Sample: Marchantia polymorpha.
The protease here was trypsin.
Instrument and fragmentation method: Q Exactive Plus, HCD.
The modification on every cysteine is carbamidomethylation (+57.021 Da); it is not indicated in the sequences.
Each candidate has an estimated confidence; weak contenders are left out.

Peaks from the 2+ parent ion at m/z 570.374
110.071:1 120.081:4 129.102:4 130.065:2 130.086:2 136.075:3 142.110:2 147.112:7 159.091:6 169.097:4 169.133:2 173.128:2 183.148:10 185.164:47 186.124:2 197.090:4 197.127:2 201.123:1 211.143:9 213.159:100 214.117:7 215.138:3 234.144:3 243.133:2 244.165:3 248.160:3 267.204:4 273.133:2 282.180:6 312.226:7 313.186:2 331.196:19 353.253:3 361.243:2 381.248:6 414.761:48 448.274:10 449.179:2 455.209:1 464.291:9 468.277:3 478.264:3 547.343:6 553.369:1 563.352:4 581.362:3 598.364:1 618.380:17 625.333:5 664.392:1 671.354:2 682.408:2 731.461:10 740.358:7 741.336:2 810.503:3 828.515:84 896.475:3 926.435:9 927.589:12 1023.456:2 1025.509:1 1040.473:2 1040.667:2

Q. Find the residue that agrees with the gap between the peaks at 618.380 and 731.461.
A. For a gap of 113.081, the match is leucine or isoleucine (L/I), with residue mass 113.084.

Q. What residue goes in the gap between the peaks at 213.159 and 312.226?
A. The gap comes to 99.067. The residue that fits is valine (V), residue mass 99.068.

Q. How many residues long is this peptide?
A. It contains 11 residues.

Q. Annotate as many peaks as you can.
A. 147.11 y1 +K, 248.16 y2 +T, 361.24 y3 +L, 448.27 y4 +S, 547.34 y5 +V, 618.38 y6 +A, 731.46 y7 +L, 828.52 y8 +P, 414.76 y8++, 927.59 y9 +V, 464.29 y9++, 1040.67 y10 +L, 213.16 b2 +VL, 312.23 b3 +V, 129.10 y1-H2O, 130.09 y1-NH3, 810.50 y8-H2O, 185.16 a2, 169.13 VP-CO internal, 173.13 SL-CO internal, 183.15 PL-CO internal, 197.13 VP internal, 201.12 SL internal, 211.14 PL internal, 215.14 LT internal, 282.18 PLA internal, 381.25 VPLA internal, 468.28 PLAVS internal, 581.36 PLAVSL internal

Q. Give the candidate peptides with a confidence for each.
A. VLVPLAVSLTK [almost certain, 99%]
Probably mixed in: VNWDFFPSK (2+), giving 214.12 b2, 234.14 y2, 331.20 y3, 478.26 y4, 625.33 y5, 740.36 y6, 926.44 y7, 1040.47 y8